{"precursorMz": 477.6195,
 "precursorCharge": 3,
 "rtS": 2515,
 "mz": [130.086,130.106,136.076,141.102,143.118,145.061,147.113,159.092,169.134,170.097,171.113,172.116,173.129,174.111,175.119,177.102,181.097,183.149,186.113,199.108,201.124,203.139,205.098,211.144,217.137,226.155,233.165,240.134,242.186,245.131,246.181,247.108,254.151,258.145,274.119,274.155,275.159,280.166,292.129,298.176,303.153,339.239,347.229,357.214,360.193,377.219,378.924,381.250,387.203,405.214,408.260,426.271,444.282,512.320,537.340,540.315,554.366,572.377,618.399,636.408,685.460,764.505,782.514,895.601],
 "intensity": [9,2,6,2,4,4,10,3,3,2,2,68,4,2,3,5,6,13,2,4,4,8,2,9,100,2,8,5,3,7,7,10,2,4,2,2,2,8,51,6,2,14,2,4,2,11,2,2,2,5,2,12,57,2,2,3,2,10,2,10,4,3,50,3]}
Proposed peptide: MISGFIPLKPTVK (0.99)
Mods: none
Theoretical neutral mass: 1429.8367 Da
Explained intensity: 73%
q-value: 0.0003
Source protein: Alpha-2-macroglobulin (A2M, F6QAD8)
Protein positions: 1380-1392
Stretches of unproven order: M1-I2, S3-F5
Identified fragments:
130.086: y1-NH3
145.061: SG internal
147.113: y1
171.113: PT-CO internal
173.129: IS-CO internal
177.102: GF-CO internal
181.097: PT-H2O internal
183.149: IP-CO internal
199.108: PT internal
201.124: IS internal
205.098: GF internal
211.144: IP internal
217.137: a2
226.155: KP internal
240.134: ISG-H2O internal
242.186: LK internal
245.131: b2
246.181: y2
258.145: ISG internal
274.119: SGF-H2O internal
280.166: PTV-H2O internal
292.129: SGF internal
298.176: PTV internal
339.239: PLK internal
347.229: y3
405.214: ISGF internal
426.271: y4-H2O
444.282: y4
537.340: PLKPT internal
554.366: y5-H2O
572.377: y5
636.408: PLKPTV internal
685.460: y6
764.505: y7-H2O
782.514: y7
895.601: y8

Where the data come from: Source organism: Equus caballus. Sample details: material: synovial fluid; health: healthy; collection: post mortem, abattoir; extract: ProteoMiner low-abundance protein enrichment, on-bead tryptic digest. The digest was prepared with trypsin. Spectrometer: Q Exactive.